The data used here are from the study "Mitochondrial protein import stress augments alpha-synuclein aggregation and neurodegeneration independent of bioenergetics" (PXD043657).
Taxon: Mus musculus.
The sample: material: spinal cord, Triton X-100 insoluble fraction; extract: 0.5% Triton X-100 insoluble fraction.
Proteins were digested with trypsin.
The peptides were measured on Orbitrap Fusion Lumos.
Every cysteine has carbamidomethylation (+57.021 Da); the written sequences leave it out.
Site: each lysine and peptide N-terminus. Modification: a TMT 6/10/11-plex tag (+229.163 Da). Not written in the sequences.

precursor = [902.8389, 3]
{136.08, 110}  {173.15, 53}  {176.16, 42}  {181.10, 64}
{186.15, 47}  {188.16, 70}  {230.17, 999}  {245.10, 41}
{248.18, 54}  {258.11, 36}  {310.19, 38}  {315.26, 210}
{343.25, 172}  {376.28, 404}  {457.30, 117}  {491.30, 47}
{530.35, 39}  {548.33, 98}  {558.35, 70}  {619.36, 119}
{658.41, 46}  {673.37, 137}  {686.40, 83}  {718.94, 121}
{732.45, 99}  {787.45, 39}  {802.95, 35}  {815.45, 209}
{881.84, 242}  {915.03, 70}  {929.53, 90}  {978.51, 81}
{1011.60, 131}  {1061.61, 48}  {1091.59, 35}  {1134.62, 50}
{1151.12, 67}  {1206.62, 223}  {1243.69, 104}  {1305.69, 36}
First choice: INTQEYLDVLGRPM(ox)VLAGDK
Match confidence: very high
Next best: nothing close
Theoretical neutral mass: 2705.4828 Da
Intensity explained: 73%
Protein: Voltage-dependent calcium channel subunit alpha-2/delta-1 (Cacna2d1, O08532)
Residues the ladder does not order: L10-V15
Fragment matches: 376.28 = y1, 491.30 = y2, 548.33 = y3, 619.36 = y4, 310.19 = y4++, 732.45 = y5, 343.25 = b1, 457.30 = b2, 558.35 = b3, 686.40 = b4, 815.45 = b5, 978.51 = b6, 1091.59 = b7, 1206.62 = b8, 1305.69 = b9, 1011.60 = y8-CH4SO, 315.26 = a1, 530.35 = a3, 658.41 = a4, 787.45 = a5, 245.10 = int(PM(ox)), 258.11 = int(QE), 136.08 = imm(Y), 230.17 = tag ion